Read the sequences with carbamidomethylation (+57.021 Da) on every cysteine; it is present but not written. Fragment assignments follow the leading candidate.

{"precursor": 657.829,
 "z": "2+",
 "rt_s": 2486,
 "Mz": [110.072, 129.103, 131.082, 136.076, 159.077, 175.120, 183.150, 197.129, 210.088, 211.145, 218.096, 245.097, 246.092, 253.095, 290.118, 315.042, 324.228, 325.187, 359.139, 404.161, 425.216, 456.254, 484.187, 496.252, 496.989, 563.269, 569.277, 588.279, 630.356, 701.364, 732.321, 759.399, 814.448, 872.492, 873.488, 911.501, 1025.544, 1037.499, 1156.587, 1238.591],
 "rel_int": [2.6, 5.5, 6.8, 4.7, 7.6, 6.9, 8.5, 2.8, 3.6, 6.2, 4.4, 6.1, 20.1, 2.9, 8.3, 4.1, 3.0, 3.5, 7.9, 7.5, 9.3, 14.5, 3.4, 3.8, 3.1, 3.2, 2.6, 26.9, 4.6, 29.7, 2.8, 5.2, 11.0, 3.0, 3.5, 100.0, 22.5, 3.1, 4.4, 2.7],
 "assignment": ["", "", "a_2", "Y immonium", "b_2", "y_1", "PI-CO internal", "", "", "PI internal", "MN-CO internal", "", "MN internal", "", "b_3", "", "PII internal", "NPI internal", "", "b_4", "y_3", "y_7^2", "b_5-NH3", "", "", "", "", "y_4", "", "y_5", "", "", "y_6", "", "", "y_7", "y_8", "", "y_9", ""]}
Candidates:
1) SAMNPIIYSYR, confident
Elemental formula: C59H91N15O17S
Share of listed intensity explained: 81%
Protein match: Lysophosphatidic acid receptor 1 (LPAR1, Q92633)
Organism: Homo sapiens
Observed mass: 1313.643 Da

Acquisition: Sample species: Homo sapiens. Ion dissociation was performed by HCD.